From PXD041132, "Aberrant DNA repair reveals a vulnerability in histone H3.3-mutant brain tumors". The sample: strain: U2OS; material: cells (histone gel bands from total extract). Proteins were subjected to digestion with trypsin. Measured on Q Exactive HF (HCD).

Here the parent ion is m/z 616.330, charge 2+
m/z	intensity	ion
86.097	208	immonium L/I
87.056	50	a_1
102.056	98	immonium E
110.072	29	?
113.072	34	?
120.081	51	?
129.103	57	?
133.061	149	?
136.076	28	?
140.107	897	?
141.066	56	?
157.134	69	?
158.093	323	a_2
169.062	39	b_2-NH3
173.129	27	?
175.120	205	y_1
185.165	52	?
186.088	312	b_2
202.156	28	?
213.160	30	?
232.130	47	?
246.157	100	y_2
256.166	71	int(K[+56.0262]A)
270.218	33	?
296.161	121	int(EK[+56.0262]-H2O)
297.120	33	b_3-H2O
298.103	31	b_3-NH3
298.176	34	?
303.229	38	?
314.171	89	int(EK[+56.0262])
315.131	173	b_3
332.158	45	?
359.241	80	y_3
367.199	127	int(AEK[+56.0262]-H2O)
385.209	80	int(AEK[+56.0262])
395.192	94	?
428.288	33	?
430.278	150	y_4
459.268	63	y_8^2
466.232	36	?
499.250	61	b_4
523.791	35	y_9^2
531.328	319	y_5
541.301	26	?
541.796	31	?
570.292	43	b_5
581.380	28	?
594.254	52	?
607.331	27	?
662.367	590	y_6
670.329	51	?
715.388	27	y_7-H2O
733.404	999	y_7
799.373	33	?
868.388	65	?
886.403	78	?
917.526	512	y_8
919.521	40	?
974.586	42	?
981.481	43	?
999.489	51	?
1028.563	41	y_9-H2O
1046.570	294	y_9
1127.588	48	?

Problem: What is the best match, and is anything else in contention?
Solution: NAEK[+56.0262]AMTALAR
Match confidence: 0.90

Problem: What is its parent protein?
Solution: Pre-mRNA-splicing factor ISY1 homolog (ISY1, Q9ULR0), residues 4 to 14.